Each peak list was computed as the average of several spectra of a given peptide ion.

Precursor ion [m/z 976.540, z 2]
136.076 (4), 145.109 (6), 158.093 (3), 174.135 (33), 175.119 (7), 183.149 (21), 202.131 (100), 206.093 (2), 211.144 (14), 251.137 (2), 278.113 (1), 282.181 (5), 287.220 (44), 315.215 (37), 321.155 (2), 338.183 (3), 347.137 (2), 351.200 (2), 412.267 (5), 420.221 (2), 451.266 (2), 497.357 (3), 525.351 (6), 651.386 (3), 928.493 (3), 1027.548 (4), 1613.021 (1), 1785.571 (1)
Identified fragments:
Imm-Y: 136.076
intact tag: 145.109
y1-17: 158.093
a1: 174.135
y1: 175.119
internal IP-28: 183.149
b1: 202.131
internal IP: 211.144
internal NY: 278.113
internal PLA: 282.181
a2: 287.220
b2: 315.215
y2-17: 321.155
y2: 338.183
b3: 412.267
y3: 451.266
a4: 497.357
b4: 525.351
y5: 651.386
y7: 928.493
y8: 1027.548
Leading candidate: [+144.1021]-GIPLASNQVNYSLIYR
Conf.: almost certain
Mods: an iTRAQ 4-plex tag on the N-terminus | Elemental formula: C86[13C]3H142N23[15N]O25 | Monoisotopic mass: 1951.0649 Da | Matched intensity: 96% | Bonds covered: 10 of 15 | Organism: Arabidopsis thaliana

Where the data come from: In terms of species, the sample is from Arabidopsis thaliana. Fragmentation by HCD.